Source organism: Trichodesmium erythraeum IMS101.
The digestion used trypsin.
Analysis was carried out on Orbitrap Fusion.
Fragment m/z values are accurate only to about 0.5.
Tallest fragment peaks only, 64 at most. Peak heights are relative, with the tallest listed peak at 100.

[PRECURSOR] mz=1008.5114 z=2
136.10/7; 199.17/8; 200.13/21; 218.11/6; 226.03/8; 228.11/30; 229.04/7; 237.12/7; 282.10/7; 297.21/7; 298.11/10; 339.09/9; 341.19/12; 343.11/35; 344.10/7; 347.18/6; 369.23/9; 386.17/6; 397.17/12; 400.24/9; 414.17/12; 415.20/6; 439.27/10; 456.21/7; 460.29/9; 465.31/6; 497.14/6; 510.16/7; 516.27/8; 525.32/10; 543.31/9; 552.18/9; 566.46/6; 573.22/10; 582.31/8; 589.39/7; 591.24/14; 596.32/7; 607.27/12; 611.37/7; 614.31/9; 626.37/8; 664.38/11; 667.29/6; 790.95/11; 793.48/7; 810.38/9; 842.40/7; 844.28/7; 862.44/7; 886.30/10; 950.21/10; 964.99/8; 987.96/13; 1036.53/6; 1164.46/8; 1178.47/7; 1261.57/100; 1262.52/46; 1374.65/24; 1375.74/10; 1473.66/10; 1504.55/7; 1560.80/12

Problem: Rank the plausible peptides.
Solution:
* NIDISVLPQNEEGFWVR	very strong, 99%

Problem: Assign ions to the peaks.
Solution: [(1261.57, "y10"), (1262.52, "y10 isotope"), (343.11, "b3"), (228.11, "b2"), (1374.65, "y11"), (200.13, "a2"), (1560.80, "y13"), (607.27, "y4"), (664.38, "y5"), (439.27, "b4-NH3"), (525.32, "b5-H2O"), (1375.74, "y11 isotope"), (1473.66, "y12"), (614.31, "a6"), (543.31, "b5"), (460.29, "y3"), (1164.46, "y9"), (456.21, "b4"), (793.48, "y6"), (589.39, "y4-H2O"), (1036.53, "y8")]

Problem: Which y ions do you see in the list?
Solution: y3, y4, y5, y6, y8, y9, y10, y11, y12 and y13.

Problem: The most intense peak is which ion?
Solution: The peak at m/z 1261.57 belongs to y10, i.e. the last 10 residues (PQNEEGFWVR), charge 1+.

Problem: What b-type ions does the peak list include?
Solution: b2, b3, b4 and b5.

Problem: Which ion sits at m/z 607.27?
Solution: At m/z 607.27: y4, corresponding to the last 4 residues (FWVR), charge 1+.